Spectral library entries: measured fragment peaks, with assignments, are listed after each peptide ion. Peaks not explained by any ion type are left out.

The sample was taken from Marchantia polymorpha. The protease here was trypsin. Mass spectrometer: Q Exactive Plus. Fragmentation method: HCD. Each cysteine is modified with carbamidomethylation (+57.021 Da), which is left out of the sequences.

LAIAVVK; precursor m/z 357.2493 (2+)
129.102 (22%) y1-H2O
130.086 (9%) y1-NH3
147.112 (27%) y1
157.133 (100%) a2
185.128 (77%) b2
228.171 (6%) y2-H2O
246.181 (49%) y2
256.165 (23%) int AIA
270.180 (3%) int AVV
284.196 (33%) int IAV
327.240 (6%) y3-H2O
345.249 (19%) y3
355.233 (25%) int AIAV
369.250 (5%) b4
383.264 (6%) int IAVV
416.286 (42%) y4
529.370 (84%) y5
600.407 (80%) y6
Estimated probability: 99%